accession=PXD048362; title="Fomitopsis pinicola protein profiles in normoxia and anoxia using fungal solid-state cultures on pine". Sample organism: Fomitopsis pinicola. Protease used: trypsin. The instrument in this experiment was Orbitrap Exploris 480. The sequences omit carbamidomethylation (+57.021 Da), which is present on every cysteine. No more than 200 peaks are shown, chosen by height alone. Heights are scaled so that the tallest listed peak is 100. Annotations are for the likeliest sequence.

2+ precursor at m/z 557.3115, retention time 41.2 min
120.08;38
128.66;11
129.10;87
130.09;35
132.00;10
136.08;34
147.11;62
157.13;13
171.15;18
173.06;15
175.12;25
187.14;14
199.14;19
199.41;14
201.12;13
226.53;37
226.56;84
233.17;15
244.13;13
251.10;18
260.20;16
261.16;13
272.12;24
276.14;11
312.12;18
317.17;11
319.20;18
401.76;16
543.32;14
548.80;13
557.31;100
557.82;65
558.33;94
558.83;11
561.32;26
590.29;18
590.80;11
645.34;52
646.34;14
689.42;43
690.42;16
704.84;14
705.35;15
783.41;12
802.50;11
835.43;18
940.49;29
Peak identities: y1-18 129.10 | y1-17 130.09 | y1 147.11 | y2-17 201.12 | b3 312.12 | y3 319.20 | y7^2+ 401.76 | y5-18 543.32 | precursor-17^2+ 548.80 | precursor^2+ 557.31 | y5 561.32 | y6 689.42 | y6 isotope 690.42 | y7 802.50
Sequence: (-17.03)-QAEIKELTAK (secure, 99%)
Chemical formula: C49H84N12O17
Calculated monoisotopic mass: 1112.6077 Da
Matched intensity: 37%
Bonds covered: 5 of 9
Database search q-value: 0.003
Precursor neutral mass: 1112.608 Da
Stretches of unproven order: Q1-E3, E6-L7, T8-A9